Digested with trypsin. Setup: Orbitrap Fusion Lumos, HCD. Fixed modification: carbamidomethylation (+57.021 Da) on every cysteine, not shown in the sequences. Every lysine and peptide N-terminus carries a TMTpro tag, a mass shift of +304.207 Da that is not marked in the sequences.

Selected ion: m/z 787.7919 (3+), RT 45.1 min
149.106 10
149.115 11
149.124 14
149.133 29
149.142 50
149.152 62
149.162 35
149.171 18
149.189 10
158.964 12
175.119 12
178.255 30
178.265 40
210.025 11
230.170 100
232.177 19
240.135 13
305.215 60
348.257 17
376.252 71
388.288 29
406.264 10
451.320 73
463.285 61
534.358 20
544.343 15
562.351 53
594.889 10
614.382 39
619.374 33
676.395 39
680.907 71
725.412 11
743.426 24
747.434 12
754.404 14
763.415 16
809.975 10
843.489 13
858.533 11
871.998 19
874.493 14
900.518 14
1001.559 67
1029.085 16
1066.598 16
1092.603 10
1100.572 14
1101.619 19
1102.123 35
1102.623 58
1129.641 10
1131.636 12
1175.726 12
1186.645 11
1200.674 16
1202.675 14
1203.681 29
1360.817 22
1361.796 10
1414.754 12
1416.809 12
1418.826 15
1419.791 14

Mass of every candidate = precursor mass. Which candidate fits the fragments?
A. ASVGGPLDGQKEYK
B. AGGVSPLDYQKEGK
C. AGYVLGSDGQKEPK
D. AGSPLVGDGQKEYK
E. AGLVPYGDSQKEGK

Which one? A, ASVGGPLDGQKEYK. The b and y ions that match come to 18 for A, 7 for B, 2 for C, 11 for D and 2 for E.

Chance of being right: 99%
Annotation: intact tag at 305.215, a1 at 348.257, b1 at 376.252, y1 at 451.320, b2 at 463.285, a3 at 534.358, b3-18 at 544.343, b3 at 562.351, y2 at 614.382, b4 at 619.374, b5 at 676.395, y6^2+ at 680.907, y3-18 at 725.412, y3 at 743.426, GQKE internal at 747.434, b11^2+ at 809.975, y9^2+ at 843.489, y10^2+ at 871.998, b12^2+ at 874.493, y11^2+ at 900.518, b8 at 1001.559, y4 at 1175.726, b10 at 1186.645, y6 at 1360.817